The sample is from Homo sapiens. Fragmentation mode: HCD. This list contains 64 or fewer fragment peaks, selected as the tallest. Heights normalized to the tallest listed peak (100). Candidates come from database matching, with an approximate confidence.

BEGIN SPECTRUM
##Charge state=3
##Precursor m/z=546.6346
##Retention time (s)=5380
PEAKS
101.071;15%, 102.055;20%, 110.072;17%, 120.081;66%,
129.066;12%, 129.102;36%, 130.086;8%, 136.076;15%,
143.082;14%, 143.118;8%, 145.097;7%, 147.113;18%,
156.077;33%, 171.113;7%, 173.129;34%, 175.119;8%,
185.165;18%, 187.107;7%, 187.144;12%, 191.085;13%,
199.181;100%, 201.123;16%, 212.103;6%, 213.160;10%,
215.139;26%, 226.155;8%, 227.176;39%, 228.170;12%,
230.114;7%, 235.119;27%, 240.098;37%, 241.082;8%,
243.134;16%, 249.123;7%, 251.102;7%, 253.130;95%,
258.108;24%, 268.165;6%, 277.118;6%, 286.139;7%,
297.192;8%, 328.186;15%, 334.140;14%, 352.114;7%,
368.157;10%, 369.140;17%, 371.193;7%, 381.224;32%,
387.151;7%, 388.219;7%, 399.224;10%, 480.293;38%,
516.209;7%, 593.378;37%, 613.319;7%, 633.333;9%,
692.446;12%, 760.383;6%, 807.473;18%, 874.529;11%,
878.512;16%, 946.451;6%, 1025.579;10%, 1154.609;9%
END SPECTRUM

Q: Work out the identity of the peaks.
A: 156.077 -> y1 +H; 253.130 -> y2 +P; 381.224 -> y3 +K; 480.293 -> y4 +V; 593.378 -> y5 +I; 297.192 -> y5²⁺; 692.446 -> y6 +V; 807.473 -> y7 +D; 878.512 -> y8 +A; 1025.579 -> y9 +F; 227.176 -> b2 +LL; 613.319 -> b5 +EQE; 760.383 -> b6 +F; 946.451 -> b8 +AD; 235.119 -> y2-H2O; 633.333 -> y11-NH3²⁺; 199.181 -> a2; 185.165 -> internal VI-CO; 213.160 -> internal VI; 215.139 -> internal LE-CO; 226.155 -> internal KP; 228.170 -> internal VK; 230.114 -> internal EQ-CO; 240.098 -> internal EQ-H2O; 243.134 -> internal LE; 249.123 -> internal EF-CO; 258.108 -> internal EQ; 277.118 -> internal EF; 286.139 -> internal ADV; 328.186 -> internal DVI; 334.140 -> internal FAD; 369.140 -> internal EQE-H2O; 371.193 -> internal LEQ; 387.151 -> internal EQE; 399.224 -> internal ADVI; 101.071 -> immonium Q; 102.055 -> immonium E; 110.072 -> immonium H; 120.081 -> immonium F

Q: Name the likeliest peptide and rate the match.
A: LLEQEFADVIVKPH, probability 99%

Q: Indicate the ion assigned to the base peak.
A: That peak, m/z 199.181, is a2: the first 2 residues (LL), charge 1+, minus CO.